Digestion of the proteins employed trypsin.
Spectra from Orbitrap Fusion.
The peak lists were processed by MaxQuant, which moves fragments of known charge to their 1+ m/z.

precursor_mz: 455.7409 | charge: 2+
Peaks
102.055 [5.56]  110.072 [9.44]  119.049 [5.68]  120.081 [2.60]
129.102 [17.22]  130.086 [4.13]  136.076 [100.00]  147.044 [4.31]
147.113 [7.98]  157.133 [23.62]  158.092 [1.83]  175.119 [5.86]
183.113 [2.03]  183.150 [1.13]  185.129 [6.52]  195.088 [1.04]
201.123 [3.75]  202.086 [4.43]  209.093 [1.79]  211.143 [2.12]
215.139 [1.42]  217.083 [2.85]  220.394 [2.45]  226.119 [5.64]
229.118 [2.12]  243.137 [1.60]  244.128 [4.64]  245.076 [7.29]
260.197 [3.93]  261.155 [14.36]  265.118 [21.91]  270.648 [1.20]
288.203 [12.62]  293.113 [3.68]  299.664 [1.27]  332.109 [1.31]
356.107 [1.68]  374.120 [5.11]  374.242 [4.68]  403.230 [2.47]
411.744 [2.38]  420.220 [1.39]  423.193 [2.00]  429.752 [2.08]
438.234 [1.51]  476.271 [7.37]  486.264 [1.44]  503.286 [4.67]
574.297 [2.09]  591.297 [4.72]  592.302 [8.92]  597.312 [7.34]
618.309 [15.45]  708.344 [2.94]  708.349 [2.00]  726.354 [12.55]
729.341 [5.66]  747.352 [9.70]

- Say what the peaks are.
  157.133 a2+; 288.203 y2+; 726.354 y6+; 110.072 Imm-H; 597.312 y5+; 185.129 b2+; 175.119 y1+; 102.055 Imm-E; 708.344 y6-H2O+; 403.230 y3+; 158.092 y1-NH3+; 420.220 y7++; 270.648 y4++

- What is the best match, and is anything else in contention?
  ALEGHDLR (confidence 99%)